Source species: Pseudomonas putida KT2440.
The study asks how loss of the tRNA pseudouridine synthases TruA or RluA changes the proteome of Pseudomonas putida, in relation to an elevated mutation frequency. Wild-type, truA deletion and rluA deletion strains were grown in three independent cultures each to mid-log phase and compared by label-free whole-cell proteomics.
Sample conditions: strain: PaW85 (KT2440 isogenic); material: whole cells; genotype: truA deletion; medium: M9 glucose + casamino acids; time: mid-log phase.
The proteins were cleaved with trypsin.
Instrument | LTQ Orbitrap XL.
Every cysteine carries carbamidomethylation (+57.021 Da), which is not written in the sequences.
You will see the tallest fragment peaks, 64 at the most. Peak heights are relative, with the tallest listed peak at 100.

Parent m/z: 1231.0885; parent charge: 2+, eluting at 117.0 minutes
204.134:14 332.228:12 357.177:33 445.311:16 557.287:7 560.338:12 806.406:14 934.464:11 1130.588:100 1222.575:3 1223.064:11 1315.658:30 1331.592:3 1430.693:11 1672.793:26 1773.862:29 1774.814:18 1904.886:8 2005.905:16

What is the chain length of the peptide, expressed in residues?
The peptide is 23 residues long.

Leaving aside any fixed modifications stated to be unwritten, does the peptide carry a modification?
No modifications to list.

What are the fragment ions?
204.13 = y2, 332.23 = y3, 445.31 = y4, 560.34 = y5, 806.41 = y7, 934.46 = y8, 1130.59 = y10, 1315.66 = y12, 1430.69 = y13, 1672.79 = y15, 1773.86 = y16, 1904.89 = y17, 2005.91 = y18, 357.18 = b4, 557.29 = b6, 1331.59 = b13, 1222.58 = parent-NH3++

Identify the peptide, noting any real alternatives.
AVADVTMTNQDGQPVQMDDLKGK
Confidence in the match: 99%
Competing matches: n/a

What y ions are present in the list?
y2, y3, y4, y5, y7, y8, y10, y12, y13, y15, y16, y17 and y18.

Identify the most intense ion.
m/z 1130.588 represents y10, namely the last 10 residues (PVQMDDLKGK), charge 1+.

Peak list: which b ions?
b4, b6 and b13.